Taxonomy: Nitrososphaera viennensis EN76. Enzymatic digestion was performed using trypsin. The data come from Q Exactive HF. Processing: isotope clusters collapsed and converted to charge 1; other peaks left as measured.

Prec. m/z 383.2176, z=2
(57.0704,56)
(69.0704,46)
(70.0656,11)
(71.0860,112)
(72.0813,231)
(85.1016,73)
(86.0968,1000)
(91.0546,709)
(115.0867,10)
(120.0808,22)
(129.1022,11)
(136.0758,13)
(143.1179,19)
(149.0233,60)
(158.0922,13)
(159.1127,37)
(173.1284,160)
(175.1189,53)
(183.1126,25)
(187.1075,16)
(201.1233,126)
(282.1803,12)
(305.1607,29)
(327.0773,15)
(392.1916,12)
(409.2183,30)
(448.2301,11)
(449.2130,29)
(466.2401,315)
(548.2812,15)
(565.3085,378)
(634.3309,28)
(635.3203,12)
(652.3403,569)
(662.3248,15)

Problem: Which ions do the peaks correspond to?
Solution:
m/z 175.1189: y1+ +R
m/z 409.2183: y3+ +SF
m/z 466.2401: y4+ +G
m/z 565.3085: y5+ +V
m/z 652.3403: y6+ +S
m/z 201.1233: b2+ +IS
m/z 158.0922: y1-NH3+
m/z 305.1607: y2-NH3+
m/z 392.1916: y3-NH3+
m/z 448.2301: y4-H2O+
m/z 449.2130: y4-NH3+
m/z 548.2812: y5-NH3+
m/z 634.3309: y6-H2O+
m/z 635.3203: y6-NH3+
m/z 183.1126: b2-H2O+
m/z 282.1803: b3-H2O+
m/z 173.1284: a2+
m/z 159.1127: SV-CO internal
m/z 187.1075: SV internal
m/z 72.0813: imm(V)
m/z 86.0968: imm(L/I)
m/z 120.0808: imm(F)

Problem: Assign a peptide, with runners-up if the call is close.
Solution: ISVGSFR
Reliability: confident
Competing matches: none

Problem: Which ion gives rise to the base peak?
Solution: m/z 86.0968 is imm(L/I): the immonium ion of leucine or isoleucine.